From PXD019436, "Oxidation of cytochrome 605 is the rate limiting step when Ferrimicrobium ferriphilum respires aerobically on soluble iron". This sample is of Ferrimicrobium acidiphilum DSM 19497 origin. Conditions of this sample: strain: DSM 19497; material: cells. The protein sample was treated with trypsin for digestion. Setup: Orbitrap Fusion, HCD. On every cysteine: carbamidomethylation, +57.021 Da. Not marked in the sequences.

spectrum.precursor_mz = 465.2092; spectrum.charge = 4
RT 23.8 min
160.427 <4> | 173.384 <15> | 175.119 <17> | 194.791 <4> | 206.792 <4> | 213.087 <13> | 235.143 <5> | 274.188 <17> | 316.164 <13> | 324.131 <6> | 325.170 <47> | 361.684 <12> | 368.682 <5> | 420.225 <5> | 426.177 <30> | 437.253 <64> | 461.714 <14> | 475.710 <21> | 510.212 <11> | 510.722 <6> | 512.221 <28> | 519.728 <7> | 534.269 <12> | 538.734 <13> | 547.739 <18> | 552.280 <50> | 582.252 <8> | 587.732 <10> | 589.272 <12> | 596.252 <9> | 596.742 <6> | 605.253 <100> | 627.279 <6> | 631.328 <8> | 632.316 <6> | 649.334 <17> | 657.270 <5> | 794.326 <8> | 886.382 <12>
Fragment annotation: y(1) = 175.119, y(2) = 274.188, y(3) = 437.253, y(4) = 552.280, y(5) = 649.334, y(5)++ = 325.170, b(3) = 324.131, b(6) = 657.270, b(7) = 794.326, b(8)++ = 426.177, b(9)++ = 475.710, b(11)++ = 547.739, b(12)++ = 605.253, y(3)-NH3 = 420.225, y(4)-H2O = 534.269, y(5)-H2O = 631.328, y(5)-H2O++ = 316.164, b(11)-H2O++ = 538.734, b(12)-H2O++ = 596.252, int DP = 213.087
What it could be: {"GEHGEFHGVSGDPDYVR": "very strong, 99%"}
Elemental formula: C80H112N24O28 | Theoretical neutral mass: 1856.8078 Da | Precursor error: -0.1 ppm | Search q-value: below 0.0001 | Neutral mass: 1856.808 Da | Order taken from the database: G1-H3, G4-F6, S10-G11